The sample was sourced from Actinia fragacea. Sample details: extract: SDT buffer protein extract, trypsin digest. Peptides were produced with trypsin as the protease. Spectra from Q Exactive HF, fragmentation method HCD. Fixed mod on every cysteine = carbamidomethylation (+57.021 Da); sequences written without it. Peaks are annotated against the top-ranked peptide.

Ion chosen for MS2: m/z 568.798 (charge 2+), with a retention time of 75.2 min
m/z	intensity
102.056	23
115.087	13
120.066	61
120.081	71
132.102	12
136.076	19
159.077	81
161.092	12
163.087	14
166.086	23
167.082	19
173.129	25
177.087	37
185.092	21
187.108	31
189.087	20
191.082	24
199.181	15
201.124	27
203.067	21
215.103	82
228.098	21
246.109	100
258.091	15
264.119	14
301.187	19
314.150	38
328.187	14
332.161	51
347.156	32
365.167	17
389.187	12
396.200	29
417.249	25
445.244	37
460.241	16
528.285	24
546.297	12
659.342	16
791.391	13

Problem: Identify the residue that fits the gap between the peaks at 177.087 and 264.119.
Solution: Gap 87.032: serine (S), residue mass 87.032.

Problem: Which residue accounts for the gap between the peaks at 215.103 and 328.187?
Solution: Gap: 113.084 | Match: leucine or isoleucine (L/I) | Residue mass: 113.084

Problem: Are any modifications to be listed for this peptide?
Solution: No, there is none to report.

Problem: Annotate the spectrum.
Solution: {"y1+": 120.066, "y2+": 177.087, "y3+": 264.119, "y4+": 365.167, "b2+": 215.103, "b3+": 328.187, "b6+": 659.342, "y1-H2O+": 102.056, "y2-H2O+": 159.077, "y3-H2O+": 246.109, "y4-H2O+": 347.156, "y5-H2O+": 460.241, "y8-H2O+": 791.391, "a2+": 187.108, "int(TS-CO)": 161.092, "int(PS-H2O)": 167.082, "int(PS)": 185.092, "int(TS)": 189.087, "int(PSF-H2O)": 314.150, "int(PSF)": 332.161, "int(LPSF)": 445.244, "Imm-F": 120.081}

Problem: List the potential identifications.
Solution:
1) VDLPSFLTSGT | 0.99

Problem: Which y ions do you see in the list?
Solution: y1, y2, y3 and y4.

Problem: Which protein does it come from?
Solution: Ganglioside GM2 activator-like (LOC116307943, A0A6P8J8N3, Actinia tenebrosa), residues 136 to 146.

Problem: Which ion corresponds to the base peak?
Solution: That's y3-H2O+ at m/z 246.109, in other words the last 3 residues (SGT), charge 1+ after loss of water.